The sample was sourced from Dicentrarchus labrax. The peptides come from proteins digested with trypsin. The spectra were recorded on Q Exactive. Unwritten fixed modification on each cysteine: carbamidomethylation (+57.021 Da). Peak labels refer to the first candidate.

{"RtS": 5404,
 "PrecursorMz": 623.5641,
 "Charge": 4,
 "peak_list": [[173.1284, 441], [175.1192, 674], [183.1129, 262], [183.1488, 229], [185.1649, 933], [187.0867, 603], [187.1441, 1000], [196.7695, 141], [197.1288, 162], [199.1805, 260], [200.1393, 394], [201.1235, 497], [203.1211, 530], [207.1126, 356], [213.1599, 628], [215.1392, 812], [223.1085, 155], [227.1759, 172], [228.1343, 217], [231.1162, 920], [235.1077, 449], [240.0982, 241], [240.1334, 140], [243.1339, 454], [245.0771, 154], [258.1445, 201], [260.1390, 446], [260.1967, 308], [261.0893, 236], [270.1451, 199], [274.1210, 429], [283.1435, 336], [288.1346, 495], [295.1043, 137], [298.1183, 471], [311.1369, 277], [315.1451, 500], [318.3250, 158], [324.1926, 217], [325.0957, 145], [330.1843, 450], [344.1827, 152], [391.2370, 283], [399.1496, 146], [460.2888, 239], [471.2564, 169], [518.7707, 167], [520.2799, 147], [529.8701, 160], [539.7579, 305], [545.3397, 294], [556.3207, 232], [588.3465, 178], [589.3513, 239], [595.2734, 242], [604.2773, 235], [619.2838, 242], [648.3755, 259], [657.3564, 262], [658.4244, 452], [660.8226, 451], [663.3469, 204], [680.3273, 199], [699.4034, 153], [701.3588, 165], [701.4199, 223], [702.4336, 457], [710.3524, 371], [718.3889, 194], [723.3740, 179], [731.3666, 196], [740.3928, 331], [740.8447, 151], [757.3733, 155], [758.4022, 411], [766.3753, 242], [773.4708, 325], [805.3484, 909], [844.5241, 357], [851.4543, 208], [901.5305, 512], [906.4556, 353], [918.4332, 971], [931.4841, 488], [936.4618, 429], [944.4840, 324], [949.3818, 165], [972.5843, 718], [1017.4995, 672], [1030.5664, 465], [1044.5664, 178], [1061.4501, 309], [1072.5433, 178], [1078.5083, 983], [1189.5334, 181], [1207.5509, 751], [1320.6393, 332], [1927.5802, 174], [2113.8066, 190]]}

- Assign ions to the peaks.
  - y_2, 260.1967
- y_3, 391.2370
- y_4, 520.2799
- y_5, 648.3755
- y_7, 906.4556
- y_9, 1078.5083
- y_9++, 539.7579
- y_10, 1207.5509
- y_10++, 604.2773
- y_11, 1320.6393
- y_11++, 660.8226
- y_12++, 710.3524
- b_4, 471.2564
- b_6, 657.3564
- b_7, 758.4022
- b_8, 944.4840
- b_9, 1072.5433
- y_10-H2O, 1189.5334
- y_10-H2O++, 595.2734
- b_7-H2O, 740.3928

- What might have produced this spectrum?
  IKDNSVTWQVLEGDEEKEMLK (0.99)
Likely co-fragmented peptide: LCQSVLTVLGR, 2+, precursor 623.35. Ions: y_1 175.1192, b_2 274.1210, y_5 545.3397, y_6 658.4244, y_8 844.5241, y_9 972.5843